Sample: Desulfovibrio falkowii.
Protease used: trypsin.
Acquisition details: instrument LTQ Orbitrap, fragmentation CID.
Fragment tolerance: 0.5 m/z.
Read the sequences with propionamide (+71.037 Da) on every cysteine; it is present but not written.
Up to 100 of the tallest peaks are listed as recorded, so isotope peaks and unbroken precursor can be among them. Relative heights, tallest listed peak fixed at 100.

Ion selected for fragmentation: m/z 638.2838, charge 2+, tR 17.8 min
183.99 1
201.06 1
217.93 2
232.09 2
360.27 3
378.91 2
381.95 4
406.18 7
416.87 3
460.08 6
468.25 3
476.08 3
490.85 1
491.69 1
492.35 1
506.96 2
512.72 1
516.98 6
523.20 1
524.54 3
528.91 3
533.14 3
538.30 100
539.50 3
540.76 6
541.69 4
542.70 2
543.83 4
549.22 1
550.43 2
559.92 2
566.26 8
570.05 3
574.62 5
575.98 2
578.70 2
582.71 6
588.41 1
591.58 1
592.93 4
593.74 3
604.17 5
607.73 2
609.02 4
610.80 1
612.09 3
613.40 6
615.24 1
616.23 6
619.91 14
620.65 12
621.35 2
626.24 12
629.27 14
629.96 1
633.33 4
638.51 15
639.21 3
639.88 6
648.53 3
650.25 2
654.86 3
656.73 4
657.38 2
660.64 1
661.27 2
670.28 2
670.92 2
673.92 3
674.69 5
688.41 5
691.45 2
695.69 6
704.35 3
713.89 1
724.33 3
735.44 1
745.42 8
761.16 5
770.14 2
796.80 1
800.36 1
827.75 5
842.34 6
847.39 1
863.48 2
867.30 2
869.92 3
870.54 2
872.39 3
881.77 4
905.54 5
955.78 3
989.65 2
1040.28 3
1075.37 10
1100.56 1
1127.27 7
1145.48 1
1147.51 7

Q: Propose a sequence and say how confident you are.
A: VTPDQVDDCGR
Est. probability: 0.95
Lower-ranked matches: none found

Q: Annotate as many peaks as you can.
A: {"232.09": "y2", "406.18": "y3", "538.30": "y9^2+", "629.27": "precursor-18^2+", "1075.37": "y9"}

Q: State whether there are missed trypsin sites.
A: The peptide contains none.

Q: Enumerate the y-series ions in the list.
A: y2, y3 and y9.

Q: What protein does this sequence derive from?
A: siroheme decarboxylase (ahbB, A0ABQ0E4L4), residues 78 to 88.